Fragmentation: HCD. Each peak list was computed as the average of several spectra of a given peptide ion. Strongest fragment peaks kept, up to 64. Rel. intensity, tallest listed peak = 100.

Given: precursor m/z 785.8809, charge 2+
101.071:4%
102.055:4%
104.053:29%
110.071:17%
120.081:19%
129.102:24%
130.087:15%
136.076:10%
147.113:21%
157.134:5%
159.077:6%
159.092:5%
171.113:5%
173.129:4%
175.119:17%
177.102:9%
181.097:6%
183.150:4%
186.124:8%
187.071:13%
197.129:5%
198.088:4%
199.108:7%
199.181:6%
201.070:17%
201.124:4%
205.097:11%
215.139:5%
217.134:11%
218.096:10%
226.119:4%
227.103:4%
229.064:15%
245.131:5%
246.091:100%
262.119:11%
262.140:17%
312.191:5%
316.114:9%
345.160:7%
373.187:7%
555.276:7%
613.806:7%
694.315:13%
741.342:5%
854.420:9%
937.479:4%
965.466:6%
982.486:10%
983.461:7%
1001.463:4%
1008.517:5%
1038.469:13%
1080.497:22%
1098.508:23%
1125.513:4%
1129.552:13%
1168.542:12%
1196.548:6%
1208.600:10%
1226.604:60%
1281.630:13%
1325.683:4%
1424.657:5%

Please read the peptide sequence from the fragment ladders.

The precursor's neutral mass is 1569.747 Da, given m/z 785.8809 and charge 2+.

From the C-terminus, the y series, with water plus one proton (19.018) as its origin:
y1 147.113: +128.095 = K
y2 262.140: +115.027 = D
y 741.342: +479.202 = a stretch that the mass alone does not identify
y 854.420: +113.078 = L/I
y 982.486: +128.066 = Q
y 1129.552: +147.066 = F
y 1226.604: +97.052 = P
y 1325.683: +99.079 = V
Gap between the last y ion and the whole peptide (MH+): 245.07 = possibly M + N

The b series goes from the N-terminus, and its starting value is a proton (1.007):
b2 246.091: +245.084 = possibly M + N
b3 345.160: +99.069 = V
b 1038.469: +693.309 = a stretch that the mass alone does not identify
b 1125.513: +87.044 = S
b 1196.548: +71.035 = A
b 1424.657: +228.109 = possibly D + L/I, or E + V, or M + P
The gap from the last b ion to the whole peptide (MH+, less water) is 128.09, which corresponds to K

The complement of y 741.342 lies 208.05 from b 1038.469: a stretch that the mass alone does not identify
The complement of y 262.140 lies 113.07 from b 1196.548: L/I

Putting the steps together: [gap 245.084]VPFQL[gap 208.05]SALDK. This is not a full sequence. Leu and Ile weigh the same, so both are written L.

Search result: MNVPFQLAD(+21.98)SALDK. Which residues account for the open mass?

245.084 = MN (calculated 245.083)
208.05 = AD(+21.98) (calculated 208.046)
The whole peptide comes to 1569.747 Da, against 1569.747 measured.

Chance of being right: 0.99
Identified fragments: imm(Q) (101.071), imm(M) (104.053), imm(F) (120.081), y1-H2O (129.102), y1-NH3 (130.087), y1 (147.113), SA internal (159.077), VP internal (197.129), PF-CO internal (217.134), a2 (218.096), b2-NH3 (229.064), PF internal (245.131), b2 (246.091), y2 (262.140), b3 (345.160), PFQ internal (373.187), y11²⁺ (613.806), PFQLAD(+21.98) internal (694.315), y7 (741.342), y8 (854.420), y9-NH3 (965.466), y9 (982.486), b9 (1038.469), b10 (1125.513), y10 (1129.552), a11 (1168.542), b11 (1196.548), y11-H2O (1208.600), y11 (1226.604), y12 (1325.683), b13 (1424.657)